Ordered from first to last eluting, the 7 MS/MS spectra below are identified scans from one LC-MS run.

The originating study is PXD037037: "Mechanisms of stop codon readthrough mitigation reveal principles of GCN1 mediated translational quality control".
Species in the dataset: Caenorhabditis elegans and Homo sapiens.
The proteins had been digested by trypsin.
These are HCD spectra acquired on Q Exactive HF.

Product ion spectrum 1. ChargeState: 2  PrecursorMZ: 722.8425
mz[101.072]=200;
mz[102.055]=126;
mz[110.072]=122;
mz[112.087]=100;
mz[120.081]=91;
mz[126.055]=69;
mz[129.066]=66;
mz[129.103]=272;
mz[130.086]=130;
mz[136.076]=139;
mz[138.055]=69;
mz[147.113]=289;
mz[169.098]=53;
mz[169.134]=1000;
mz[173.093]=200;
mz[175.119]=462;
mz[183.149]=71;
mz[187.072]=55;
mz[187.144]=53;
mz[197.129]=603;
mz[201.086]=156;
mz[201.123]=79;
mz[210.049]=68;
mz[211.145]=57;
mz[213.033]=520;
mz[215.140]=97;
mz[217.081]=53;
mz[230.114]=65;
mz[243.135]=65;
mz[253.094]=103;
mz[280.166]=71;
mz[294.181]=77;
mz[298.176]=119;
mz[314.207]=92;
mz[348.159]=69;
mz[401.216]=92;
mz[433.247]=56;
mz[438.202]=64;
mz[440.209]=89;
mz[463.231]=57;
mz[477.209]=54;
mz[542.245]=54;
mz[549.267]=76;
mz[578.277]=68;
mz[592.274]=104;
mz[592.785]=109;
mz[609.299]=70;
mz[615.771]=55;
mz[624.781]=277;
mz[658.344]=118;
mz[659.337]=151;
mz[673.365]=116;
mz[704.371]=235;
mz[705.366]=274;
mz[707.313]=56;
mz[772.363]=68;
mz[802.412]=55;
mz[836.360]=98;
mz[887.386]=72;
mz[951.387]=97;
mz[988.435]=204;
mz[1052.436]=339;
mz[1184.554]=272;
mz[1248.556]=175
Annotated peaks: 175.12 = y1 +R | 578.28 = y6 | 707.31 = y7 +E | 836.36 = y8 +E | 951.39 = y9 +D | 1052.44 = y10 +T | 1248.56 = y12 +PV | 624.78 = y12++ | 197.13 = b2 +PV | 294.18 = b3 +P | 772.36 = y8-CH4SO | 887.39 = y9-CH4SO | 988.44 = y10-CH4SO | 1184.55 = y12-CH4SO | 592.79 = y12-CH4SO++ | 615.77 = y12-H2O++ | 169.13 = a2 | 280.17 = internal-PVT-H2O | 298.18 = internal-PVT | 542.25 = internal-PVTDE | 102.06 = imm E | 112.09 = imm R-NH3
Candidate: PVPVTDEEGM[Oxidation]AAGR, very high, 99%
Elemental formula: C59H97N17O23S; Theoretical neutral mass: 1443.6664 Da; Matched intensity: 48%; Protein match: Probable N-acetylgalactosaminyltransferase 7 (gly-7, O61397); Protein's organism: Caenorhabditis elegans

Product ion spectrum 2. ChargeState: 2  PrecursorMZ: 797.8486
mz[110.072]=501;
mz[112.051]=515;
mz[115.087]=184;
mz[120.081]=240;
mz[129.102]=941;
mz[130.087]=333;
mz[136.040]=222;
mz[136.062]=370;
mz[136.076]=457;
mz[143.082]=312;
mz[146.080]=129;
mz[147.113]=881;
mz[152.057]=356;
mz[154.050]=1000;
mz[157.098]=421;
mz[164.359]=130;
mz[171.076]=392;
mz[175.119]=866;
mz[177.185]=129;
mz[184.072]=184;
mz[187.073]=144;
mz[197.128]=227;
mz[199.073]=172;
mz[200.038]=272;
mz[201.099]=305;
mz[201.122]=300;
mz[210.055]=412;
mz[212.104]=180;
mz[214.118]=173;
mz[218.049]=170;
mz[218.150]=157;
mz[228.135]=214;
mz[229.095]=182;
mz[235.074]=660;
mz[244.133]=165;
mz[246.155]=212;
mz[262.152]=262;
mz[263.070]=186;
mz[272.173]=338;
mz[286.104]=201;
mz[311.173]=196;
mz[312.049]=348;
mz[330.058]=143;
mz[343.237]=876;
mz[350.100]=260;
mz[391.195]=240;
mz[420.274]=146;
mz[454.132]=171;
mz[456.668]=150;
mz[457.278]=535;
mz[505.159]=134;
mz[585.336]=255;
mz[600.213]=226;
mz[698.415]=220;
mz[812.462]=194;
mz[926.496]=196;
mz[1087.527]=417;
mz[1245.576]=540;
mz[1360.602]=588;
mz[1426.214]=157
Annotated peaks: 147.11 = y1 +K | 343.24 = y3 +PV | 457.28 = y4 +N | 585.34 = y5 +Q | 698.42 = y6 +L | 812.46 = y7 +N | 1087.53 = y9 +C[Carbamidomethyl]N[Deamidated] | 1245.58 = y11 +GT | 1360.60 = y12 +D | 235.07 = b2 +SM[Oxidation] | 350.10 = b3 +D | 129.10 = y1-H2O | 130.09 = y1-NH3 | 171.08 = b2-CH4SO | 286.10 = b3-CH4SO | 311.17 = internal-NPV
Candidate: SM[Oxidation]DGTC[Carbamidomethyl]N[Deamidated]NLQNPVK, high, 90%; alternatively SM[Oxidation]DGTC[Carbamidomethyl]NN[Deamidated]LQNPVK, very low, 5%
Elemental formula: C62H103N19O26S2; Theoretical neutral mass: 1593.6763 Da; Matched intensity: 38%; Protein match: Peroxidase skpo-1 (skpo-1, Q20616); Protein's organism: Caenorhabditis elegans

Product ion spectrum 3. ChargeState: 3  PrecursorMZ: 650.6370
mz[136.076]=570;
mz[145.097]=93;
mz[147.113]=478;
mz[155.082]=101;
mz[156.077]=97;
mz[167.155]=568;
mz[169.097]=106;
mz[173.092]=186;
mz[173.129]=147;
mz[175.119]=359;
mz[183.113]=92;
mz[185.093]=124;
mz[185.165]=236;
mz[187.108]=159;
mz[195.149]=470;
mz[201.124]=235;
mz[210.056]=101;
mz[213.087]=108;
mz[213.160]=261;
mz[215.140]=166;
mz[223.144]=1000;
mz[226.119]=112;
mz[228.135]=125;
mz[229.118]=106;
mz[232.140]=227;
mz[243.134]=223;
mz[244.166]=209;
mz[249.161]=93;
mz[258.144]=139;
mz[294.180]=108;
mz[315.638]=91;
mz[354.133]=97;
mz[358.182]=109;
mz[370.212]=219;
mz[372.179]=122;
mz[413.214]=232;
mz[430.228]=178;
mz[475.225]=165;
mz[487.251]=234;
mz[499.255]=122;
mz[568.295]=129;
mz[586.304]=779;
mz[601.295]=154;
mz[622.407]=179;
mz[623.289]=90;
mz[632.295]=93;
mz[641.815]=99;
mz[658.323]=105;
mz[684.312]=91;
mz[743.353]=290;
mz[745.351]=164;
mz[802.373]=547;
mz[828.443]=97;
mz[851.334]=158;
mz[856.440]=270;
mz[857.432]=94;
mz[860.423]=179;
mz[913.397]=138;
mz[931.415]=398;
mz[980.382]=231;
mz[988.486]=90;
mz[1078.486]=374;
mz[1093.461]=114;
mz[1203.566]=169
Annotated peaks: 147.11 = y1 +K | 413.21 = y3 +HE | 851.33 = y6 +C[Carbamidomethyl]YD | 980.38 = y7 +E | 1093.46 = y8 +I | 315.64 = b5++ | 743.35 = b6 +I | 372.18 = b6++ | 856.44 = b7 +I | 258.14 = y2-H2O | 828.44 = a7 | 136.08 = imm Y
Candidate: NM[Oxidation]DRPIIIEC[Carbamidomethyl]YDHEK at M+1, high, 85%; alternatively NMDRP[Oxidation]IIIEC[Carbamidomethyl]YDHEK at M+1, very low, 15%
Elemental formula: C82H129N23O28S2; Theoretical neutral mass: 1947.8819 Da; Matched intensity: 21%; Protein match: Nicotinic receptor-associated protein 1 (gem-4, Q22422); Protein's organism: Caenorhabditis elegans

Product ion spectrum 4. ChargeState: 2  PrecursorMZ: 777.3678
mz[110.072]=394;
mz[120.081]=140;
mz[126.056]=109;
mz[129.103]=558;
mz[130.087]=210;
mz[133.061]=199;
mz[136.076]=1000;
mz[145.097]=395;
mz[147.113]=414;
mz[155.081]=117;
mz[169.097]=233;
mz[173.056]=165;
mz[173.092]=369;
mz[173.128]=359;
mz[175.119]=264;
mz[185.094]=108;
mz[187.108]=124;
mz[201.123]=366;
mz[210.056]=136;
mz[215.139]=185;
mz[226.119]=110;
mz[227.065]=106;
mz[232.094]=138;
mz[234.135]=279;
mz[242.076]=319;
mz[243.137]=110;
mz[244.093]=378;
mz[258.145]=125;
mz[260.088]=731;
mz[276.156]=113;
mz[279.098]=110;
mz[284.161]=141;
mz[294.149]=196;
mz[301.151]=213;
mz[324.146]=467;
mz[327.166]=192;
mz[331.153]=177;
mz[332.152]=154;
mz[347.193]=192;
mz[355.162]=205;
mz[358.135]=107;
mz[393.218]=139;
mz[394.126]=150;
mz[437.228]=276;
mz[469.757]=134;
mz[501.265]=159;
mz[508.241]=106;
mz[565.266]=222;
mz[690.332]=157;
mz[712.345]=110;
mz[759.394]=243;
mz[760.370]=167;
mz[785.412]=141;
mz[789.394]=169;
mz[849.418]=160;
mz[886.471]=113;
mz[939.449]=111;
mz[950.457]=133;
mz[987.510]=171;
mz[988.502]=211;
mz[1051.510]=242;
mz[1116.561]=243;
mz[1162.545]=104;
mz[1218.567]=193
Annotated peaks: 147.11 = y1 +K | 294.15 = y2 +M[Oxidation] | 393.22 = y3 +V | 508.24 = y4 +D | 565.27 = y5 +G | 849.42 = y8 +GNL | 950.46 = y9 +T | 1051.51 = y10 +T | 173.06 = b2 +DG | 260.09 = b3 +S | 129.10 = y1-H2O | 130.09 = y1-NH3 | 501.27 = y5-CH4SO | 785.41 = y8-CH4SO | 987.51 = y10-CH4SO | 1116.56 = y11-CH4SO | 1162.55 = y11-H2O | 242.08 = b3-H2O | 355.16 = b4-H2O | 232.09 = a3 | 258.15 = internal-GSI
Candidate: DGSIETTGNLGDVM[Oxidation]K at M+1, very high, 99%
Elemental formula: C62H105N17O27S; Theoretical neutral mass: 1551.7087 Da; Matched intensity: 34%; Protein match: Lon protease homolog, mitochondrial (lonp-1, O44952); Protein's organism: Caenorhabditis elegans

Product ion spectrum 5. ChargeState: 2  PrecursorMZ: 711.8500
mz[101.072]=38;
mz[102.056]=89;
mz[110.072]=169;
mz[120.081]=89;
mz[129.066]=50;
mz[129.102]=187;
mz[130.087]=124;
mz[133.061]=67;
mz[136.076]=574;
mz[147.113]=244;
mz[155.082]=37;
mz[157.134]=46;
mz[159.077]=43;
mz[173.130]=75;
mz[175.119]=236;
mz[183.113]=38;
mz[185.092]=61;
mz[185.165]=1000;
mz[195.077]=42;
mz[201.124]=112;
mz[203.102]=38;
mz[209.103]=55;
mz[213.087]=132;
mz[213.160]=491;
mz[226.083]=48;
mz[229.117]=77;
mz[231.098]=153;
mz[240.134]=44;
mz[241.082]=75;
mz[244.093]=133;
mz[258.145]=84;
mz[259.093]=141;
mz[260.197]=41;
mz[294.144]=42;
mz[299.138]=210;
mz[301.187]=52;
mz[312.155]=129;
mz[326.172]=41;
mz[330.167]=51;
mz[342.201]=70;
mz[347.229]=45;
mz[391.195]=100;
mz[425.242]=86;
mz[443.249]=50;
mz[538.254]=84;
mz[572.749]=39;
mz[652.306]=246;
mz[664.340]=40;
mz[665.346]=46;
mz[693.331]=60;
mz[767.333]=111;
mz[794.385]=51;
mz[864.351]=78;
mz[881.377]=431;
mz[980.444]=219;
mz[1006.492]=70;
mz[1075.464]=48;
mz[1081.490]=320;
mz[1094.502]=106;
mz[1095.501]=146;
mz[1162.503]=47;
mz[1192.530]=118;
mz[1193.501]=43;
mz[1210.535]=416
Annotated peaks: 175.12 = y1 +R | 391.20 = y3 +SE | 652.31 = y5 +NF | 767.33 = y6 +N[Deamidated] | 881.38 = y7 +N | 980.44 = y8 +V | 1081.49 = y9 +T | 1210.54 = y10 +E | 213.16 = b2 +LV | 342.20 = b3 +E | 443.25 = b4 +T | 864.35 = y7-NH3 | 1192.53 = y10-H2O | 1193.50 = y10-NH3 | 425.24 = b4-H2O | 185.17 = a2 | 173.13 = internal-TV-CO | 183.11 = internal-TV-H2O | 201.12 = internal-TV | 203.10 = internal-ET-CO | 213.09 = internal-ET-H2O | 229.12 = internal-VE | 231.10 = internal-ET | 312.16 = internal-VET-H2O | 330.17 = internal-VET | 102.06 = imm E | 120.08 = imm F
Candidate: LVETVNN[Deamidated]NFSER, high, 95%
Elemental formula: C60H95N17O23; Theoretical neutral mass: 1421.6787 Da; Matched intensity: 59%; Protein match: Large ribosomal subunit protein eL8 (rpl-7A, Q966C6); Protein's organism: Caenorhabditis elegans

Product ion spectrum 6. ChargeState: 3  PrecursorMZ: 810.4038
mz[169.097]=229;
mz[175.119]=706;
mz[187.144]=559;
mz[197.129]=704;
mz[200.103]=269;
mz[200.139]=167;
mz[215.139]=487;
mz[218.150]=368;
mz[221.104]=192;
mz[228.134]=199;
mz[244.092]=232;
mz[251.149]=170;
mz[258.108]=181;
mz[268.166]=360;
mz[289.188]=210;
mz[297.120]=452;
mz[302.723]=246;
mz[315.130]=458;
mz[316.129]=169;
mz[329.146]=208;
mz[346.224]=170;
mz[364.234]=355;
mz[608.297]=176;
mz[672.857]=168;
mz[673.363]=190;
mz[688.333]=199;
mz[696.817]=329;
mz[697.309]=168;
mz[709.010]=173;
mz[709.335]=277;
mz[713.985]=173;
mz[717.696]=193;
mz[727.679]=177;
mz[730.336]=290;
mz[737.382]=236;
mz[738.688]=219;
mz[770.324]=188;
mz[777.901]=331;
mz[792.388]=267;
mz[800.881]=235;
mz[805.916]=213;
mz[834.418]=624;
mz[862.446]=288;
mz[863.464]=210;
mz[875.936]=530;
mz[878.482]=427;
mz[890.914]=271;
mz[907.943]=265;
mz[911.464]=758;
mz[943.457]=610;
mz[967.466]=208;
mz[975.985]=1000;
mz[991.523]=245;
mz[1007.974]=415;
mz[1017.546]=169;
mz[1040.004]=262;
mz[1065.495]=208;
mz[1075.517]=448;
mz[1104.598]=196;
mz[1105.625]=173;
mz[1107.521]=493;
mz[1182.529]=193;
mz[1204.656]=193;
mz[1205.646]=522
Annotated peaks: 175.12 = y1 +R | 878.48 = y8 | 672.86 = y11++ +YFR | 737.38 = y12++ +E | 805.92 = y13++ +H | 834.42 = y14++ +G | 907.94 = y15++ +M[Oxidation] | 943.46 = y16++ +A | 1007.97 = y17++ +E | 1107.52 = y19++ +AQ | 738.69 = y19+++ | 215.14 = b2 +LT | 1017.55 = y9-NH3 | 875.94 = y15-CH4SO++ | 911.46 = y16-CH4SO++ | 975.99 = y17-CH4SO++ | 197.13 = b2-H2O | 268.17 = b3-H2O | 187.14 = a2 | 329.15 = internal-AQE | 673.36 = y11++ isotope
Candidate: LTAQEAM[Oxidation]GHEYFRPVVEAHAR at M+1, very high, 99%
Elemental formula: C106H162N32O32S; Theoretical neutral mass: 2427.1754 Da; Matched intensity: 47%; Protein match: Casein kinase II subunit alpha (kin-3, P18334); Protein's organism: Caenorhabditis elegans

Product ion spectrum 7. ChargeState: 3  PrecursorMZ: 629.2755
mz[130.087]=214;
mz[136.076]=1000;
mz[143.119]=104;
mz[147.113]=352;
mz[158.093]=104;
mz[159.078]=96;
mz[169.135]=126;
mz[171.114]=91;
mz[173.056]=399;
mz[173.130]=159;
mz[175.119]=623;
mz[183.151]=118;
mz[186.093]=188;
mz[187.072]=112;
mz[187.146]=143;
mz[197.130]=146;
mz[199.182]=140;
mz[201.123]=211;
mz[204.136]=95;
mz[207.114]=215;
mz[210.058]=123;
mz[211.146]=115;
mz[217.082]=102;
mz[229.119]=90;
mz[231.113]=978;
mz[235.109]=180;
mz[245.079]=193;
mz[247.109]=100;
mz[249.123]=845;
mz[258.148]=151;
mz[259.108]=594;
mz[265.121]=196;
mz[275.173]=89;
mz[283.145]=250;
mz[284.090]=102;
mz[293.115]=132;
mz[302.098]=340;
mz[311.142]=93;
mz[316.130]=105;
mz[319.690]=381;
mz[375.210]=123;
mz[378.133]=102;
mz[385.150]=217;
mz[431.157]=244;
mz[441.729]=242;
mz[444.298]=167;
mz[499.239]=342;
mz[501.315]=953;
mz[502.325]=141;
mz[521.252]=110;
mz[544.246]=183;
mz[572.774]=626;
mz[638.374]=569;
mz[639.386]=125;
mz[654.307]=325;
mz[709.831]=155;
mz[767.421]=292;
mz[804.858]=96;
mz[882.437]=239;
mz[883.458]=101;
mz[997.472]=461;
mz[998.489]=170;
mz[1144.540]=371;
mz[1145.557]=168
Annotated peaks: 175.12 = y1 +R | 444.30 = y4 +GVL | 501.32 = y5 +G | 638.37 = y6 +H | 319.69 = y6++ | 767.42 = y7 +E | 882.44 = y8 +D | 441.73 = y8++ | 997.47 = y9 +D | 499.24 = y9++ | 1144.54 = y10 +F | 572.77 = y10++ | 654.31 = y11++ +Y | 804.86 = y14++ +GDE | 158.09 = y1-NH3 | 375.21 = y7-H2O++ | 259.11 = b2-H2O | 316.13 = b3-H2O | 431.16 = b4-H2O | 249.12 = a2 | 173.06 = internal-GD | 217.08 = internal-DE-CO | 245.08 = internal-DE | 265.12 = internal-EY-CO | 283.15 = internal-YF-CO | 284.09 = internal-GDE-H2O | 293.12 = internal-EY | 302.10 = internal-GDE | 311.14 = internal-YF | 378.13 = internal-FDD | 136.08 = imm Y
Candidate: EFGDEYFDDEHGGVLR at M+1, very high, 99%
Elemental formula: C83H113N21O30; Theoretical neutral mass: 1883.7962 Da; Matched intensity: 65%